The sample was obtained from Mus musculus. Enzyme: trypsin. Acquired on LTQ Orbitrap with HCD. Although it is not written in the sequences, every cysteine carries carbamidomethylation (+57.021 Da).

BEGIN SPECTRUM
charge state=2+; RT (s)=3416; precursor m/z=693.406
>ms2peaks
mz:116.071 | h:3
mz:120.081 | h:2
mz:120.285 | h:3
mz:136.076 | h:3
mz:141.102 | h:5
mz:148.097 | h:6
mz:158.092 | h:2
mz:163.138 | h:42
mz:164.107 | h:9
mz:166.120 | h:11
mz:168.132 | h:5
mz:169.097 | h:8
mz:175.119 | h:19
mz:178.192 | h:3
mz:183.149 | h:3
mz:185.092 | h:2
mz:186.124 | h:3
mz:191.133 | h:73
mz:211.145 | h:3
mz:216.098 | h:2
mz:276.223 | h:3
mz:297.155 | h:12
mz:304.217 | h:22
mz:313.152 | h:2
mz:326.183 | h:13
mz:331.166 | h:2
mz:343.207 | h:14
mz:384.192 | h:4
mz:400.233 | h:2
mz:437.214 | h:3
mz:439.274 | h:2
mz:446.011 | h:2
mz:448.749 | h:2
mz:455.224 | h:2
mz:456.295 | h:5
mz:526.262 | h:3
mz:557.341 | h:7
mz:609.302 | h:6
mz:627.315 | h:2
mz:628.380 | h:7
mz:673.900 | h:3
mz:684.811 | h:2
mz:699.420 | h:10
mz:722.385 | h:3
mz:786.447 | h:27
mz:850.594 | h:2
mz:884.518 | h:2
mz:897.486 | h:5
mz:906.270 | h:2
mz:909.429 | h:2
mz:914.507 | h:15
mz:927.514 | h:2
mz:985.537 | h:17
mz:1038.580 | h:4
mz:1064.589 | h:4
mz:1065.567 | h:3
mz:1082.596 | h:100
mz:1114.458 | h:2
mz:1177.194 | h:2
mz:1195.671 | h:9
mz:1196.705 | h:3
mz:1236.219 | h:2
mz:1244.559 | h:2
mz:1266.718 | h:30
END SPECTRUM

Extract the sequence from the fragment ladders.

The 2+ precursor at m/z 693.406 corresponds to a neutral mass of 1384.797 Da.

y series read C-terminus first; origin at water plus a proton (19.018):
y1 175.119: +156.101 = R
y3 343.207: +168.088 = a gap consistent with A + P
y4 456.295: +113.088 = L/I
y5 557.341: +101.046 = T
y6 628.380: +71.039 = A
y7 699.420: +71.040 = A
y8 786.447: +87.027 = S
y9 914.507: +128.060 = Q
y10 985.537: +71.030 = A
y11 1082.596: +97.059 = P
y12 1195.671: +113.075 = L/I
y13 1266.718: +71.047 = A
End of the y ladder to MH+: 119.09 = S with the terminal +32.06

The b-ion series, read from the N-terminus, with a start of 1.007 (one proton):
b 191.133: +190.126 = an unresolved gap
b 304.217: +113.084 = L/I

Partial sequence: [Dimethyl:2H(4)]-SALPAQSAATL<168.088>R. Read L as L or I.

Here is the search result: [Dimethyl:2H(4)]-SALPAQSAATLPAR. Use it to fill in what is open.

- PA: calculated 168.090, observed 168.088
Whole peptide: calculated 1384.798 Da, measured 1384.797.

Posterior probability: 0.90
Assigned peaks: int(PA-CO) 141.102, y1-NH3 158.092, a2 163.138, int(PA) 169.097, y1 175.119, int(LP-CO) 183.149, b2 191.133, int(LP) 211.145, int(QS) 216.098, a3 276.223, int(PAQ) 297.155, b3 304.217, y3-NH3 326.183, y3 343.207, y9-H2O²⁺ 448.749, int(PAQSA) 455.224, y4 456.295, int(PAQSAA) 526.262, y5 557.341, y6 628.380, y7 699.420, y8 786.447, y9-NH3 897.486, y9 914.507, y10 985.537, y11-H2O 1064.589, y11-NH3 1065.567, y11 1082.596, y12 1195.671, y13 1266.718